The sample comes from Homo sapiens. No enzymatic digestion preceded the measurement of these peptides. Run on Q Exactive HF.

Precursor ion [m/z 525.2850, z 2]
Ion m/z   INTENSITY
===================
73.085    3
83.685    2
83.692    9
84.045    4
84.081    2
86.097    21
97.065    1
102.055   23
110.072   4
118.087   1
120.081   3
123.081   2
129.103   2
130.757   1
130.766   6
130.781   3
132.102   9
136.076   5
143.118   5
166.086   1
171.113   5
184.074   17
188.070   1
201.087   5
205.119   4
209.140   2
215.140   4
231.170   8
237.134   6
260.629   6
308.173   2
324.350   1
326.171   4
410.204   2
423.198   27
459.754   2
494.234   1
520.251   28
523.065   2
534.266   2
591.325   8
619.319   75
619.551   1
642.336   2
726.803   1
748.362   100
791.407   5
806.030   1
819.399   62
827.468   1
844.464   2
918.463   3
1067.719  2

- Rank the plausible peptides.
    HVADPVEAVL: 0.99

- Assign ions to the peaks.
  immonium E-H2O at 84.045, immonium L/I at 86.097, immonium E at 102.055, immonium H at 110.072, y1 at 132.102, VA-CO internal at 143.118, VA internal at 171.113, EA internal at 201.087, a2 at 209.140, y2 at 231.170, b2 at 237.134, b5^2 at 260.629, b3 at 308.173, PVE internal at 326.171, b8^2 at 410.204, b4 at 423.198, b5 at 520.251, a6 at 591.325, b6 at 619.319, b7 at 748.362, a8 at 791.407, b8 at 819.399, b9 at 918.463

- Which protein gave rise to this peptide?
  Nuclear mitotic apparatus protein 1 (NUMA1, Q14980), residues 19 to 28.

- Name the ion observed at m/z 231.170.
  m/z: 231.170 | Ion: y2 | Description: the last 2 residues (VL), charge 1+

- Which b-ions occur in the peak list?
  b2, b3, b4, b5, b6, b7, b8 and b9.